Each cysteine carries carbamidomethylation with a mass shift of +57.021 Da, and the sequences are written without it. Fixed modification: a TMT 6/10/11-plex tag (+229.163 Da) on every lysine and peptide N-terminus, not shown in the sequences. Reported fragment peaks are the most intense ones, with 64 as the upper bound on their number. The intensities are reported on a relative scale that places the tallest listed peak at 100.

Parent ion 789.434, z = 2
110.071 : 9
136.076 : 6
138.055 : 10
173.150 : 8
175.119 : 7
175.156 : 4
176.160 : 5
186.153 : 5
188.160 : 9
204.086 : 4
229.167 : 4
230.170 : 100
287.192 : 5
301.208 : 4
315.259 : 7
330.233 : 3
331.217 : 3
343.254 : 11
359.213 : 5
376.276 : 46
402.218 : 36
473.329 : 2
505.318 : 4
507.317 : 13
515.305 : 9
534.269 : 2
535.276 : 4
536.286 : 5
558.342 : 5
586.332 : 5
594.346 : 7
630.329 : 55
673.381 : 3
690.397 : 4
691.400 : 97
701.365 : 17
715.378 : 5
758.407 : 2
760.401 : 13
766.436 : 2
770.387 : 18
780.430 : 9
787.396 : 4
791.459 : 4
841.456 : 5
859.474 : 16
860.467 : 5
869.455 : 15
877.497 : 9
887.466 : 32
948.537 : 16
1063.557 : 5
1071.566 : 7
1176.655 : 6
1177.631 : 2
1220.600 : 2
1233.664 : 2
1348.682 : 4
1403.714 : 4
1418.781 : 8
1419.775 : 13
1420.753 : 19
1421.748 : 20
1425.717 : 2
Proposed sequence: GDLDASVPSMK (near certain, 99%)
Modified residues: only the fixed ones; Chemical formula: C62[13C]8H118N14[15N]2O22S; Calculated mass: 1576.8536 Da; Explained intensity: 67%; Neutral mass: 1576.853 Da; Order not fixed by the main ion series: S6-V7
Assigned peaks: 230.170 is tag ion, 287.192 is b1+, 376.276 is y1+, 402.218 is b2+, 507.317 is y2+, 515.305 is b3+, 594.346 is y3+, 630.329 is b4+, 691.400 is y4+, 701.365 is b5+, 770.387 is b6-H2O+, 780.430 is precursor-H2O++, 859.474 is a7+, 860.467 is y6-NH3+, 869.455 is b7-H2O+, 877.497 is y6+, 887.466 is b7+, 948.537 is y7+, 1063.557 is y8+, 1176.655 is y9+

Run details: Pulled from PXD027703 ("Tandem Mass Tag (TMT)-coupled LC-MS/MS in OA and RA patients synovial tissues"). This sample is of Homo sapiens origin. Sample conditions: run type: fraction series; material: synovial tissue; mixed groups: rheumatoid arthritis pools and osteoarthritis pools; extract: high pH reversed-phase peptide fraction. Digested with trypsin. Fragmentation was carried out by HCD, with Q Exactive as the instrument.